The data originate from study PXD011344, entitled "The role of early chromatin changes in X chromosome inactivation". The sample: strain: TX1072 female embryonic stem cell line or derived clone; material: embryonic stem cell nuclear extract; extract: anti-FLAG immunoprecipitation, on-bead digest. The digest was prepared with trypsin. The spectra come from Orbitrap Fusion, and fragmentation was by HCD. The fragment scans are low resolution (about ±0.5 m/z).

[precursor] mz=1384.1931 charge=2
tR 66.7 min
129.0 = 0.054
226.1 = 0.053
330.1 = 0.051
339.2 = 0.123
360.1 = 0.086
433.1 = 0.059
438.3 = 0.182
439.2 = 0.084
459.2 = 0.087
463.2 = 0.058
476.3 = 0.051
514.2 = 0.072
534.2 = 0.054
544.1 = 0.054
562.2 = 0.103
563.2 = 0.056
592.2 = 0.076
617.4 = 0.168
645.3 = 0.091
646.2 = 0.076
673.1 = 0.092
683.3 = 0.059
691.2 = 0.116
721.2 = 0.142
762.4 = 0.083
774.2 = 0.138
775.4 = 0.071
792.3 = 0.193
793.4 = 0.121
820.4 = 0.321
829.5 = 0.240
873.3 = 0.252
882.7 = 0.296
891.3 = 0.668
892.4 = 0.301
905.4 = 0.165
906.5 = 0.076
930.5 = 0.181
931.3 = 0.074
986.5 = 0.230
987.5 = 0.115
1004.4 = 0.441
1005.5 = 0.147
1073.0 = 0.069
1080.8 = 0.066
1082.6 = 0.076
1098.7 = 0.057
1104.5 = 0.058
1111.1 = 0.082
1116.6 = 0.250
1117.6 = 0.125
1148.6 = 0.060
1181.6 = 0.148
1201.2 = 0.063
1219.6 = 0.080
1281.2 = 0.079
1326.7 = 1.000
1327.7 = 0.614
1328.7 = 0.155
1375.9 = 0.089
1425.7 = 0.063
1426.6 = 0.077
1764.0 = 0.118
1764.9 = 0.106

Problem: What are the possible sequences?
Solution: VTEECEEAIPQLVPIGETPDKENVK (0.99)

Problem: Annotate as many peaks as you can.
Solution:
129.0: y1-H2O
330.1: b3
360.1: y3
459.2: b4
534.2: a5
544.1: b5-H2O
562.2: b5
617.4: y5
691.2: b6
792.3: a7
820.4: b7
829.5: y7
873.3: b8-H2O
882.7: y16^2
891.3: b8
892.4: b8 13C
930.5: y8
986.5: b9-H2O
987.5: b9-H2O 13C
1004.4: b9
1005.5: b9 13C
1098.7: y10-H2O
1116.6: y10
1117.6: y10 13C
1219.6: y22^2
1326.7: y12
1327.7: y12 13C
1425.7: y13
1764.0: y16
1764.9: y16 13C

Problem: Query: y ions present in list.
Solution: y3, y5, y7, y8, y10, y12, y13, y16 and y22.

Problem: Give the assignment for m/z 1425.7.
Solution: The peak at m/z 1425.7 is the ion y13, which here means the last 13 residues (VPIGETPDKENVK), charge 1+.